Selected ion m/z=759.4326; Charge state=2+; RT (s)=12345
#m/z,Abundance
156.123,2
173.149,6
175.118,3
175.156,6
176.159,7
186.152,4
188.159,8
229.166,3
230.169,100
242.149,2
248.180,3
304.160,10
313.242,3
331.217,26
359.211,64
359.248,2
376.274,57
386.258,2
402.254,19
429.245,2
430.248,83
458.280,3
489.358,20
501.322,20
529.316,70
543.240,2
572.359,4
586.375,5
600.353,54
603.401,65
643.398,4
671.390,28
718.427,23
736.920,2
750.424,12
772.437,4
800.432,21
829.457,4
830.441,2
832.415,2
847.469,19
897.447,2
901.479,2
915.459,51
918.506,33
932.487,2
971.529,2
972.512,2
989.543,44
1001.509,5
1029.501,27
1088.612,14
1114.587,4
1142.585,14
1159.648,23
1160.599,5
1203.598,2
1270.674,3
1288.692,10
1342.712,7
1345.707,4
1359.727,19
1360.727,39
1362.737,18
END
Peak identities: 230.169 tag ion; 430.248 b2; 529.316 b3; 603.401 y3; 359.211 b1; 376.274 y1; 600.353 b4; 915.459 b7; 989.543 y7; 918.506 y6; 671.390 b5; 1029.501 b8; 331.217 a1; 718.427 y4; 1159.648 y9; 800.432 b6; 489.358 y2; 501.322 a3; 402.254 a2; 847.469 y5; 1088.612 y8; 1142.585 b9; 750.424 p-H2O(2+); 1001.509 a8; 586.375 y3-NH3; 1114.587 a9; 572.359 a4; 829.457 y5-H2O; 772.437 a6; 643.398 a5; 971.529 y7-H2O; 972.512 y7-NH3; 242.149 internal AVA; 359.248 y1-NH3; 830.441 y5-NH3; 897.447 b7-H2O; 901.479 y6-NH3
Plausible peptides:
#1 [+229.1629]-EAVAAEDNLK[+229.1629] 0.99
Modifications: a TMT 6/10/11-plex tag on the N-terminus and a TMT 6/10/11-plex tag on K10
Chemical formula: C60[13C]8H114N14[15N]2O22
Calculated monoisotopic mass: 1516.8503 Da
Matched intensity: 84%
Cleavages seen: 9 of 9
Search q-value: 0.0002
Source protein: Dynein-1-beta heavy chain, flagellar inner arm I1 complex (DHC10, Q9MBF8)
Species: Chlamydomonas reinhardtii
Order taken from the database: none

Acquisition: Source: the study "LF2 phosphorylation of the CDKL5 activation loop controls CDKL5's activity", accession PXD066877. Sample: Chlamydomonas reinhardtii. Sample details: method: TMT 6-plex, Q Exactive Plus. For digestion, trypsin was used. Fragmentation used: HCD.